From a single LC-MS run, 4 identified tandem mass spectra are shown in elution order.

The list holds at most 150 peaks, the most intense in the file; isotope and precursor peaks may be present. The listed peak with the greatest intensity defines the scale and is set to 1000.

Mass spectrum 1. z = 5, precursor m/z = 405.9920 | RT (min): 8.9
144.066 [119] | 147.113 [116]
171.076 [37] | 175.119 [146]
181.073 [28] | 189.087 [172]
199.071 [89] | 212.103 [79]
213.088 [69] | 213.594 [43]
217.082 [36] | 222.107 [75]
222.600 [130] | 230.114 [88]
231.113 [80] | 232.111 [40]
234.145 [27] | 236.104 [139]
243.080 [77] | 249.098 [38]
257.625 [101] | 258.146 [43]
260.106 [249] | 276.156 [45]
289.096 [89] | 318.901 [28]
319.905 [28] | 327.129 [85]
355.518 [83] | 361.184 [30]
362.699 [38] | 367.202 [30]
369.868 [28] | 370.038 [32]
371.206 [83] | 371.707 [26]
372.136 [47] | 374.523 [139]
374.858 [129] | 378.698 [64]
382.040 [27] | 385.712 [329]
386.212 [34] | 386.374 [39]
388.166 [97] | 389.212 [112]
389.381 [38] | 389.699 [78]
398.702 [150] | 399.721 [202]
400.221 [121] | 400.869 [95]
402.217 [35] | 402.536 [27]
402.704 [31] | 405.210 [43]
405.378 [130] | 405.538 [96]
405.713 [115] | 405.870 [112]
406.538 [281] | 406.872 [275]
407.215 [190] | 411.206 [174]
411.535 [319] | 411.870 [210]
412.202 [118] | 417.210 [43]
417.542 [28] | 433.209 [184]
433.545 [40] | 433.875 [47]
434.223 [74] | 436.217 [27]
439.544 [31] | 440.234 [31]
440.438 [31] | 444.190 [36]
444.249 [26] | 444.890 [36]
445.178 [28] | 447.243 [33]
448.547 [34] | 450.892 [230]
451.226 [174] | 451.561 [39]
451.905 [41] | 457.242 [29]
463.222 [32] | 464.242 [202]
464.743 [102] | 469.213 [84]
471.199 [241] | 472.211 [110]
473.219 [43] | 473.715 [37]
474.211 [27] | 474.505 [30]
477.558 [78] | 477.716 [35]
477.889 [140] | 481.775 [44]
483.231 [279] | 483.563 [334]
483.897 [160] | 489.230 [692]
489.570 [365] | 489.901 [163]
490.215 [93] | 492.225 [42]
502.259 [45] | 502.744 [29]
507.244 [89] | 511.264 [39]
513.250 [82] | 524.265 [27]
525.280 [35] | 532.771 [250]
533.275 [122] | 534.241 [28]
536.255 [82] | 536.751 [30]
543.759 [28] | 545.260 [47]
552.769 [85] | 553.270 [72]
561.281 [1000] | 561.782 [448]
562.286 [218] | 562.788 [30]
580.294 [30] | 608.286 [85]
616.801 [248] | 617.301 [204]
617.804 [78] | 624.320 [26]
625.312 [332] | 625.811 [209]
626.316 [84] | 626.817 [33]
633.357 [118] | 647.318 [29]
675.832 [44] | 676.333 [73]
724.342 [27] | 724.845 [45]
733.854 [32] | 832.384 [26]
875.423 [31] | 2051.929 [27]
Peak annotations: 561.281 -> y9 2+ | 489.230 -> y12 3+ | 561.782 -> y9 2+ isotope | 625.312 -> y10 2+ | 532.771 -> y8 2+ | 260.106 -> b2 | 616.801 -> y10-NH3 2+ | 471.199 -> b4-H2O | 450.892 -> y11 3+ | 562.286 -> y9 2+ 2nd isotope | 625.811 -> y10 2+ isotope | 617.301 -> y10-NH3 2+ isotope | 464.242 -> y7 2+ | 399.721 -> y6 2+ | 451.226 -> y11 3+ isotope | 175.119 -> y1 | 374.523 -> y9 3+ | 374.858 -> y9 3+ isotope | 533.275 -> y8 2+ isotope | 400.221 -> y6 2+ isotope | 464.743 -> y7 2+ isotope | 388.166 -> b3 | 552.769 -> y9-NH3 2+ | 626.316 -> y10 2+ 2nd isotope | 355.518 -> y8 3+ | 617.804 -> y10-NH3 2+ 2nd isotope | 676.333 -> y11 2+ isotope | 553.270 -> y9-NH3 2+ isotope | 724.845 -> y12-H2O 2+ isotope | 675.832 -> y11 2+ | 417.210 -> y10 3+ | 232.111 -> a2 | 451.561 -> y11 3+ 2nd isotope | 626.817 -> y10 2+ 3rd isotope | 562.788 -> y9 2+ 3rd isotope | 417.542 -> y10 3+ isotope | 724.342 -> y12-H2O 2+
Best match: VC(+57.02)QTADTQGHEHQTTRR selected as M+1 [probable, 90%]
Formula: C79H129N31O30S | From protein: Zinc finger protein Rlf (RLF, Q13129) | Residues: 1493-1509 | Observed mass: 2024.924 Da (M+1 peak)

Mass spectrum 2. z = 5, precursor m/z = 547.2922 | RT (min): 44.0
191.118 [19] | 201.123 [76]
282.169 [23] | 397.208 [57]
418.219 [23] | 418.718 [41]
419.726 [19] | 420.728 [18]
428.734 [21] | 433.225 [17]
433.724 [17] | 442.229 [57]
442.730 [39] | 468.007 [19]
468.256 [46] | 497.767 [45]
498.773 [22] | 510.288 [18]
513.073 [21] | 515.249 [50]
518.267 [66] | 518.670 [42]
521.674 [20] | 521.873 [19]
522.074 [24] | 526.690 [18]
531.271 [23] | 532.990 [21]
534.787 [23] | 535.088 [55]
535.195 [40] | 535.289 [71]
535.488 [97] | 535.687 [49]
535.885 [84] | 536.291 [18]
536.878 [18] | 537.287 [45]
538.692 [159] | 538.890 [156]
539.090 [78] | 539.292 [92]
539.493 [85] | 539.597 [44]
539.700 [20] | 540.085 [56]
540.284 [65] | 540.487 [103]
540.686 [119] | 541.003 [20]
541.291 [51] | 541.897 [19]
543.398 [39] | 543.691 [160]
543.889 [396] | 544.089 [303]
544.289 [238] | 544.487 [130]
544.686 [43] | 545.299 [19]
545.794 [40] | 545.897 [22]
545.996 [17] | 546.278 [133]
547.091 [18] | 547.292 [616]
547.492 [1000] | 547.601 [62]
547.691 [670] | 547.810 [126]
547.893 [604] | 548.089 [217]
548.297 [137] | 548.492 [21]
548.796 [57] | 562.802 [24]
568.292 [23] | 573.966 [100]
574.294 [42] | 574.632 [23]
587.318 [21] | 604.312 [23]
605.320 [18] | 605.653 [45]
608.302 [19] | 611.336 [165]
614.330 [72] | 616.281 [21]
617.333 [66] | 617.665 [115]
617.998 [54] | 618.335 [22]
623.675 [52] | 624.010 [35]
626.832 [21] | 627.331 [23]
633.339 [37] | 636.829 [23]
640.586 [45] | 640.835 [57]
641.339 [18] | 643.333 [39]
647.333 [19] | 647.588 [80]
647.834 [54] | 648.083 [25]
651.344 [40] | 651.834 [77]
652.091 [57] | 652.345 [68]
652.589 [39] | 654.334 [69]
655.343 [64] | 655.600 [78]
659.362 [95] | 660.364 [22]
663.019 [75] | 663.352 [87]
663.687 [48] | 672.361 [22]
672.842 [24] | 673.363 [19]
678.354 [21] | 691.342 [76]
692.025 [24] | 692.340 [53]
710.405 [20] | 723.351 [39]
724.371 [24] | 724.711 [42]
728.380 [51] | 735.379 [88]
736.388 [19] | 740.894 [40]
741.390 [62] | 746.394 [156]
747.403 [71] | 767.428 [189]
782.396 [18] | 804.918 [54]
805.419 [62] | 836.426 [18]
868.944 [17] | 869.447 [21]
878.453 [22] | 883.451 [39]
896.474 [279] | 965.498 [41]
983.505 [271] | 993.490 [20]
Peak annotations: 547.492 -> prec 5+ isotope | 547.691 -> prec 5+ 2nd isotope | 547.292 -> prec 5+ | 547.893 -> prec 5+ 3rd isotope | 543.889 -> prec-NH3 5+ | 544.089 -> prec-NH3 5+ isotope | 544.289 -> prec-NH3 5+ 2nd isotope | 543.691 -> prec-H2O 5+ | 746.394 -> b6 | 544.487 -> prec-NH3 5+ 3rd isotope | 617.665 -> y15 3+ isotope | 659.362 -> b5 | 735.379 -> y6 | 663.352 -> y16 3+ isotope | 663.019 -> y16 3+ | 747.403 -> b6 isotope | 617.333 -> y15 3+ | 805.419 -> y13 2+ isotope | 741.390 -> y12 2+ isotope | 442.229 -> b7 2+ | 617.998 -> y15 3+ 2nd isotope | 804.918 -> y13 2+ | 728.380 -> b6-H2O | 663.687 -> y16 3+ 2nd isotope | 418.718 -> y7 2+ | 740.894 -> y12 2+ | 442.730 -> b7 2+ isotope | 883.451 -> b7 | 562.802 -> b9 2+ | 692.025 -> y17 3+ | 418.219 -> b3 | 534.787 -> y9-H2O 2+ | 627.331 -> b10 2+ isotope | 282.169 -> y4 2+ | 618.335 -> y15 3+ 3rd isotope | 672.361 -> y11 2+ | 660.364 -> b5 isotope | 678.354 -> y5 | 587.318 -> b14 3+ | 869.447 -> y14 2+ isotope | 626.832 -> b10 2+ | 736.388 -> y6 isotope | 836.426 -> y7 | 433.225 -> b7-H2O 2+ | 868.944 -> y14 2+ | 433.724 -> b7-H2O 2+ isotope
Best match: (+43.01)-AFRQLSHLQQHTRIHTGDRPYK [confident, 99%]
Formula: C119H186N42O33 | From protein: Zinc finger protein 384 (ZNF384, Q8TF68) | Residues: 353-374 | Observed mass: 2731.425 Da

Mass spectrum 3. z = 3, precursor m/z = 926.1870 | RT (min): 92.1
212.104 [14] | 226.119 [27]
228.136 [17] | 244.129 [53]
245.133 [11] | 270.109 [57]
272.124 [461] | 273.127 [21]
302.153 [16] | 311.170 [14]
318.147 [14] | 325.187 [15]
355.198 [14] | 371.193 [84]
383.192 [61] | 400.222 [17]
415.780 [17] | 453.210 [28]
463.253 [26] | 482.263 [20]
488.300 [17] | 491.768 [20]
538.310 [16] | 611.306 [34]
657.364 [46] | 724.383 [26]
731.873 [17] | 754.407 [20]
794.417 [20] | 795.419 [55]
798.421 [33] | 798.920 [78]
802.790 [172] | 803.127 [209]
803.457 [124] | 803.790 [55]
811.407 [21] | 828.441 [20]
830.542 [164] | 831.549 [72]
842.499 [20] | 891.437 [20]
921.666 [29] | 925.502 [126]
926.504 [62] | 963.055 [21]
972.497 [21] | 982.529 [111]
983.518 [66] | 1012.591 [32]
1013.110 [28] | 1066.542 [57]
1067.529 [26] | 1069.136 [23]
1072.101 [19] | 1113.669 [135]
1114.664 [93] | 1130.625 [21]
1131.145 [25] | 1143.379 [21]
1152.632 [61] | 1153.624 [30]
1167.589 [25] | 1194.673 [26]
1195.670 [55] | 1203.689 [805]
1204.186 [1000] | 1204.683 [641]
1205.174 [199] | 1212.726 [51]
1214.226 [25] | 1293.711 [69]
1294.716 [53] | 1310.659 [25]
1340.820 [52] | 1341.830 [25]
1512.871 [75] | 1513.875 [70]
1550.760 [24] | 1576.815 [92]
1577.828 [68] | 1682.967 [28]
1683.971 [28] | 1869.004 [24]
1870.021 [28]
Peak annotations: 1204.186 -> y23 2+ isotope | 1203.689 -> y23 2+ | 1204.683 -> y23 2+ 2nd isotope | 272.124 -> b2 | 803.127 -> y23 3+ isotope | 1205.174 -> y23 2+ 3rd isotope | 802.790 -> y23 3+ | 830.542 -> y7 | 1113.669 -> y10 | 803.457 -> y23 3+ 2nd isotope | 1114.664 -> y10 isotope | 371.193 -> b3 | 1512.871 -> y14 | 831.549 -> y7 isotope | 1513.875 -> y14 isotope | 383.192 -> internal PGDI | 270.109 -> internal PGD | 803.790 -> y23 3+ 3rd isotope | 244.129 -> a2 | 1340.820 -> y12 | 1212.726 -> y11 | 611.306 -> internal PGDIVE | 1012.591 -> y19 2+ | 1683.971 -> y16 isotope | 1682.967 -> y16 | 1194.673 -> y23-H2O 2+ | 1341.830 -> y12 isotope | 1069.136 -> y20 2+ | 963.055 -> y18 2+ | 273.127 -> b2 isotope | 482.263 -> internal PGDIV | 400.222 -> internal VGDK | 415.780 -> y7 2+ | 228.136 -> internal AVG | 245.133 -> a2 isotope
Best match: (+43.01)-DIVPGDIVEIAVGDKVPADIRLTSIK [probable, 90%]
Formula: C123H210N32O40 | From protein: Sarcoplasmic/endoplasmic reticulum calcium ATPase 2 (ATP2A2, P16615) | Residues: 144-169 | Observed mass: 2775.539 Da

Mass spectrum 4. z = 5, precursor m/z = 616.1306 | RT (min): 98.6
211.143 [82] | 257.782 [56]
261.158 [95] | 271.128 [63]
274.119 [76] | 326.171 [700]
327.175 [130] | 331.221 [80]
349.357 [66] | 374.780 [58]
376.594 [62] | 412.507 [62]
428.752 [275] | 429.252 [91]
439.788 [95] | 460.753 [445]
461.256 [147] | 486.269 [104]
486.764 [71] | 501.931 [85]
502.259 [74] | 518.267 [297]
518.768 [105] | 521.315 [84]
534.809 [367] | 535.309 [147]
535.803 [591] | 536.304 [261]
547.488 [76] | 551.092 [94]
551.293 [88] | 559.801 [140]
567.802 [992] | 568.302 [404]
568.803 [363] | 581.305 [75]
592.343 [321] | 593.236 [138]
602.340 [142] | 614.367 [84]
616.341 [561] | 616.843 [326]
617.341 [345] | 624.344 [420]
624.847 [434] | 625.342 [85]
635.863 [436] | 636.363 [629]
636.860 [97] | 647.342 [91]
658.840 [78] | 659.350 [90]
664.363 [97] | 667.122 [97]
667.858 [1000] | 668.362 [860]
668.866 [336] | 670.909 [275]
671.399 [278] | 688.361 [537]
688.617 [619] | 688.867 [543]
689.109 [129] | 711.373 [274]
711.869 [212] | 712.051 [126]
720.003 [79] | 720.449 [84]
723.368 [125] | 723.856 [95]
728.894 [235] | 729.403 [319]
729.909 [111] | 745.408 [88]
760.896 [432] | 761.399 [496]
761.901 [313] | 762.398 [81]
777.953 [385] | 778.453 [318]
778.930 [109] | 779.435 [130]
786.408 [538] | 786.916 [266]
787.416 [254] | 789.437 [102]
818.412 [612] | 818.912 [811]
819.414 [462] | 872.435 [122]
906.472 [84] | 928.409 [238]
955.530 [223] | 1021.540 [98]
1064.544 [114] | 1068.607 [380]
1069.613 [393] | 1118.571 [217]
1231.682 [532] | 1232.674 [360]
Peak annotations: 667.858 -> y11 2+ | 567.802 -> y9 2+ | 668.362 -> y11 2+ isotope | 818.912 -> y13 2+ isotope | 326.171 -> internal PLD | 636.363 -> y11-CH4SO 2+ isotope | 818.412 -> y13 2+ | 535.803 -> y9-CH4SO 2+ | 1231.682 -> b11 | 761.399 -> y12 2+ isotope | 819.414 -> y13 2+ 2nd isotope | 460.753 -> y7 2+ | 635.863 -> y11-CH4SO 2+ | 624.847 -> y10 2+ isotope | 760.896 -> y12 2+ | 624.344 -> y10 2+ | 568.302 -> y9 2+ isotope | 1069.613 -> b10 isotope | 1068.607 -> b10 | 534.809 -> b10 2+ | 568.803 -> y9 2+ 2nd isotope | 668.866 -> y11 2+ 2nd isotope | 592.343 -> y10-CH4SO 2+ | 761.901 -> y12 2+ 2nd isotope | 518.267 -> y8 2+ | 428.752 -> y7-CH4SO 2+ | 536.304 -> y9-CH4SO 2+ isotope | 461.256 -> y7 2+ isotope | 535.309 -> b10 2+ isotope | 327.175 -> internal PLD isotope | 779.435 -> b14 2+ isotope | 778.930 -> b14 2+ | 518.768 -> y8 2+ isotope | 486.269 -> y8-CH4SO 2+ | 636.860 -> y11-CH4SO 2+ 2nd isotope | 429.252 -> y7-CH4SO 2+ isotope | 659.350 -> y11-NH3 2+ | 906.472 -> b16-H2O 2+ | 211.143 -> b2 | 762.398 -> y12 2+ 3rd isotope | 331.221 -> y2
Best match: IPTAKPELFAYPLDWSIVDSILM(+15.99)ERR [probable, 90%]
Formula: C142H222N34O40S | From protein: RNA-binding protein 25 (RBM25, P49756) | Residues: 745-770 | Observed mass: 3075.617 Da

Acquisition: organism=Homo sapiens. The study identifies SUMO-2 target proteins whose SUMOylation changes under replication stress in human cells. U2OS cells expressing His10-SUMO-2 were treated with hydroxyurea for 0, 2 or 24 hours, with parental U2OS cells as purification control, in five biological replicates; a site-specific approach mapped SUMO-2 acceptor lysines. Conditions of this sample: strain: U2OS; treatment: hydroxyurea; time: 2 h; extract: His10-SUMO-2 conjugate purification (denaturing). Proteolytic enzyme: trypsin. The fragmentation method was HCD.